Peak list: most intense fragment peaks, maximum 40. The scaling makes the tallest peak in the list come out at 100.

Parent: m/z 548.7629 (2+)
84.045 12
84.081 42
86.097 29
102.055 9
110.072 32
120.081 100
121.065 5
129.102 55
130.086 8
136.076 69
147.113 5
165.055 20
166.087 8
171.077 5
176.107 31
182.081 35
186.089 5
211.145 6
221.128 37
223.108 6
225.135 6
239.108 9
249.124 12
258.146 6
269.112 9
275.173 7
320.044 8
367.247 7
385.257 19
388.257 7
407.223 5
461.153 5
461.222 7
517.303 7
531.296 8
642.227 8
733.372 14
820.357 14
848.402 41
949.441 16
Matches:
#1 FTDSEELQK - near certain, 99%
Mods: none | Elemental formula: C47H73N11O19 | Share of listed intensity explained: 54% | Protein match: Centlein (CNTLN, Q9NXG0) | Measured neutral mass: 1095.511 Da
Peak identities:
imm. E-H2O 84.05
imm. K-NH3 84.08
imm. L/I 86.10
imm. E 102.06
imm. F 120.08
y1-H2O 129.10
y1-NH3 130.09
y1 147.11
a2 221.13
b2 249.12
y2-NH3 258.15
y2 275.17
y3 388.26
int(DSEE) 461.15
y4 517.30
y6 733.37
y7 848.40

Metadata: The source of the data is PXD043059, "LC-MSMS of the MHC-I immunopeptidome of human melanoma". The specimen is from Homo sapiens. Recorded for this sample: extract: MHC class I immunoprecipitated peptides. Digestion enzyme: none used. Spectrometer: orbitrap.